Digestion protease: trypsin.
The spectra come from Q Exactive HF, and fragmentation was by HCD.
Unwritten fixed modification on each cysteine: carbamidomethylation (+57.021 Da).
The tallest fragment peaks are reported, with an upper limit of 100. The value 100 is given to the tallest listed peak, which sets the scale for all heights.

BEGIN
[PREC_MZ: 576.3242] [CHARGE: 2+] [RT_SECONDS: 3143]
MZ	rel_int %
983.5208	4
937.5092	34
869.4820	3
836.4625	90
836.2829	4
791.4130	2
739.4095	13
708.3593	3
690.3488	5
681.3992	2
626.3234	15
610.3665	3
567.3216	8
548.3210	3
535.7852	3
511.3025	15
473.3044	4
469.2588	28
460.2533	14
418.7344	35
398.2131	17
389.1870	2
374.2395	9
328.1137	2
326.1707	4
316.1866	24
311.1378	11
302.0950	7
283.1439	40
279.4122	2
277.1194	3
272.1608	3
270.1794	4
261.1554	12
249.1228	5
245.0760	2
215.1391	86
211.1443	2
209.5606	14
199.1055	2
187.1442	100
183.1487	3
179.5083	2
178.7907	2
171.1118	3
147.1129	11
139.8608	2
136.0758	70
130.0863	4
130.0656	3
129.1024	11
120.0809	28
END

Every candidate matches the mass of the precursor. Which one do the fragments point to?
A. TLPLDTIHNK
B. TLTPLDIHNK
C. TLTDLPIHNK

Best fit: B

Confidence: near certain
Peak identities:
m/z 147.1129: y1
m/z 261.1554: y2
m/z 398.2131: y3
m/z 511.3025: y4
m/z 626.3234: y5
m/z 739.4095: y6
m/z 836.4625: y7
m/z 418.7344: y7(2+)
m/z 937.5092: y8
m/z 469.2588: y8(2+)
m/z 215.1391: b2
m/z 316.1866: b3
m/z 129.1024: y1-18
m/z 130.0863: y1-17
m/z 460.2533: y8-18(2+)
m/z 187.1442: a2
m/z 567.3216: prec-18(2+)
m/z 171.1118: internal TP-28
m/z 183.1487: internal PL-28
m/z 199.1055: internal TP
m/z 211.1443: internal PL
m/z 326.1707: internal PLD
Probable second peptide in the scan: YFEDTSNSTAHVNLK/3 at m/z 575.94, with b2 311.1378, y3 374.2395, y4 473.3044, y5 610.3665, y6 681.3992, y8 869.4820, y9 983.5208